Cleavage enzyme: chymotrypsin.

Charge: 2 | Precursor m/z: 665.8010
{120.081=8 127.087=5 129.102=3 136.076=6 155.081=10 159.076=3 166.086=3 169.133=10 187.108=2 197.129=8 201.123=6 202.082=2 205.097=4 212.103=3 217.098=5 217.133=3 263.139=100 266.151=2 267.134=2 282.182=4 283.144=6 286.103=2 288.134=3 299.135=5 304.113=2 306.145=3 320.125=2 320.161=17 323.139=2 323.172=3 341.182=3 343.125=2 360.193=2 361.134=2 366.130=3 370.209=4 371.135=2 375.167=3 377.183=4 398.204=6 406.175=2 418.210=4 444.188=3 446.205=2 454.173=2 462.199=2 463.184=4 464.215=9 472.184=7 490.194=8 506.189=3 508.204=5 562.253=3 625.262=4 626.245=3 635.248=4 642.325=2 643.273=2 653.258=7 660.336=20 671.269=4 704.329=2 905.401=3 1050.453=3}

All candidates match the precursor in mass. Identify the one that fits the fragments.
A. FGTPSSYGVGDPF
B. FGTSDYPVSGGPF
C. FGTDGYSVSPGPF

B
Ion types: b and y; matched: 4 for A, 10 for B and 5 for C.

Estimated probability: 0.99
Ion assignments: imm(F) at 120.081 | internal GP-CO at 127.087 | imm(Y) at 136.076 | internal GP at 155.081 | internal GT at 159.076 | y1+ at 166.086 | internal PV-CO at 169.133 | internal VS at 187.108 | internal PV at 197.129 | internal SGG at 202.082 | b2+ at 205.097 | internal GGP at 212.103 | y2+ at 263.139 | internal TSD-H2O at 286.103 | b3-H2O+ at 288.134 | internal SGGP at 299.135 | internal TSD at 304.113 | b3+ at 306.145 | y3+ at 320.161 | internal PVSG at 341.182 | internal YPV at 360.193 | internal GTSD at 361.134 | internal SDY at 366.130 | b4-H2O+ at 375.167 | y4+ at 377.183 | internal PVSGG at 398.204 | y5-H2O+ at 446.205 | internal SDYP at 463.184 | y5+ at 464.215 | b5-H2O+ at 490.194 | b5+ at 508.204 | y7-H2O+ at 642.325 | a6+ at 643.273 | b6-H2O+ at 653.258 | y7+ at 660.336 | b6+ at 671.269 | b11-H2O+ at 1050.453